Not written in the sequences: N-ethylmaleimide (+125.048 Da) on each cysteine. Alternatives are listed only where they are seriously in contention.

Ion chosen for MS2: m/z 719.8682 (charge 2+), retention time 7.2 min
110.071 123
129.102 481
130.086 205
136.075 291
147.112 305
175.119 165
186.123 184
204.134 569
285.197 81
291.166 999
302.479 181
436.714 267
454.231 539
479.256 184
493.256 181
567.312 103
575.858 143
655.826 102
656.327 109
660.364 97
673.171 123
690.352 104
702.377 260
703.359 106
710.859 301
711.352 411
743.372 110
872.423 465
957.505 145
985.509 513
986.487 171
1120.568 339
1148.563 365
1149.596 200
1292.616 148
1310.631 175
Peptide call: KRENTNEIYSGK
Reliability: confident
Other candidates: -
Monoisotopic mass: 1437.7212 Da
Precursor error: +0.4 ppm
Explained intensity: 79%
Bond coverage: 7 of 11
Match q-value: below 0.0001
Peak identities: y1-H2O = 129.102 | y1-NH3 = 130.086 | Imm-Y = 136.075 | y1 = 147.112 | y2-H2O = 186.123 | y2 = 204.134 | y3 = 291.166 | b7^2 = 436.714 | y4 = 454.231 | b8^2 = 493.256 | y5 = 567.312 | y11^2 = 655.826 | y11^2 13C = 656.327 | precursor-H2O^2 = 710.859 | precursor-NH3^2 = 711.352 | b6 = 743.372 | b7 = 872.423 | a8 = 957.505 | b8 = 985.509 | a9 = 1120.568 | b9 = 1148.563 | b11 = 1292.616 | y11 = 1310.631

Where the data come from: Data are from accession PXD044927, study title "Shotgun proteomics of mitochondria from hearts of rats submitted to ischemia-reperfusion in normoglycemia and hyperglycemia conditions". The sample derives from Rattus norvegicus. Recorded for this sample: material: cardiac mitochondria; treatment: ex vivo ischemia-reperfusion; medium: hyperglycemic Krebs-Henseleit buffer. Digestion: trypsin. The mass spectrometer was Q Exactive HF.